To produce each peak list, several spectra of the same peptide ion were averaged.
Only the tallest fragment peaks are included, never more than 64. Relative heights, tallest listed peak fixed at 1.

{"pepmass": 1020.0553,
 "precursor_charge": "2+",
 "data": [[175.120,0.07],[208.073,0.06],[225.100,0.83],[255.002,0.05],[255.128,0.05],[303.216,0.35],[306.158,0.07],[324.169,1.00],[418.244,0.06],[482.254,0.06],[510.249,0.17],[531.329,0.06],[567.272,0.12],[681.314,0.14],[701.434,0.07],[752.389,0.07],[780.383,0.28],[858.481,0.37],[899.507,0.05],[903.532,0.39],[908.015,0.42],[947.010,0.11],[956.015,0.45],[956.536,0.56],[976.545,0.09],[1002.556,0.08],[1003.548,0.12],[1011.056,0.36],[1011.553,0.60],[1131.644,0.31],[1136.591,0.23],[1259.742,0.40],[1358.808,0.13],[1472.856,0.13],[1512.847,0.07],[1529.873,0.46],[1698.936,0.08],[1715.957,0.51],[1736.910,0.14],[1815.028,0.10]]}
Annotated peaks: 303.216 y2 | 418.244 y3 | 531.329 y4 | 701.434 y6 | 903.532 y8 | 1131.644 y10 | 1259.742 y11 | 1358.808 y12 | 1472.856 y13 | 1529.873 y14 | 1715.957 y15 | 858.481 y15^2 | 1815.028 y16 | 908.015 y16^2 | 976.545 y17^2 | 225.100 b2 | 324.169 b3 | 510.249 b4 | 567.272 b5 | 681.314 b6 | 780.383 b7 | 1136.591 b10 | 1736.910 b16 | 947.010 b17^2 | 1512.847 y14-NH3 | 1698.936 y15-NH3 | 899.507 y16-NH3^2 | 306.158 b3-H2O | 1003.548 b9-H2O | 482.254 a4 | 752.389 a7 | 1011.056 p-H2O^2 | 1011.553 p-NH3^2
Best hit: SHVWGNVKLDTTGLIDRK
Conf.: almost certain
Mods: none | Theoretical neutral mass: 2038.0960 Da | Share of listed intensity explained: 86%

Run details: organism=Escherichia coli. The experiment used HCD for fragmentation.